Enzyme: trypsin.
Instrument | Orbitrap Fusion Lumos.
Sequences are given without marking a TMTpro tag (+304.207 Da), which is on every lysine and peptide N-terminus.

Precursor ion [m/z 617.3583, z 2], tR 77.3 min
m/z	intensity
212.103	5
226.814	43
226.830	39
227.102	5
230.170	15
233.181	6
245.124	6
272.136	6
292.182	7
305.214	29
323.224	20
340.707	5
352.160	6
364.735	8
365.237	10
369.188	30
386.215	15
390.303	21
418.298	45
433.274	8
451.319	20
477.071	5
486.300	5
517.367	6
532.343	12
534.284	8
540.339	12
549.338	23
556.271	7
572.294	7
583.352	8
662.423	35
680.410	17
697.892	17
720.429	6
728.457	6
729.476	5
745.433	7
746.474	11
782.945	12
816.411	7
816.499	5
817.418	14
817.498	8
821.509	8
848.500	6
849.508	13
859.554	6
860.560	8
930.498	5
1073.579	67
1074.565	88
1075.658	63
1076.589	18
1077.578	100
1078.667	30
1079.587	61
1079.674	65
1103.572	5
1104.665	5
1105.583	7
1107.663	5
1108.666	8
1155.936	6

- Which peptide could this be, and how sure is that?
  IMLWPNR
How sure: highly likely, 85%

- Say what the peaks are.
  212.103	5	?
226.814	43	?
226.830	39	?
227.102	5	?
230.170	15	?
233.181	6	?
245.124	6	?
272.136	6	y2-NH3
292.182	7	?
305.214	29	intact tag
323.224	20	?
340.707	5	?
352.160	6	?
364.735	8	?
365.237	10	?
369.188	30	y3-NH3
386.215	15	y3
390.303	21	a1
418.298	45	b1
433.274	8	?
451.319	20	?
477.071	5	?
486.300	5	?
517.367	6	?
532.343	12	?
534.284	8	?
540.339	12	?
549.338	23	b2
556.271	7	?
572.294	7	y4
583.352	8	?
662.423	35	b3
680.410	17	?
697.892	17	?
720.429	6	?
728.457	6	?
729.476	5	?
745.433	7	?
746.474	11	?
782.945	12	?
816.411	7	y6
816.499	5	?
817.418	14	?
817.498	8	?
821.509	8	?
848.500	6	b4
849.508	13	?
859.554	6	?
860.560	8	?
930.498	5	?
1073.579	67	?
1074.565	88	?
1075.658	63	?
1076.589	18	?
1077.578	100	?
1078.667	30	?
1079.587	61	?
1079.674	65	?
1103.572	5	?
1104.665	5	?
1105.583	7	?
1107.663	5	?
1108.666	8	?
1155.936	6	?

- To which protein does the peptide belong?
  Magnesium transporter MgtE (mgtE, Q6MK67), residues 364 to 370.

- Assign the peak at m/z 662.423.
  At m/z 662.423: b3, corresponding to the first 3 residues (IML), charge 1+.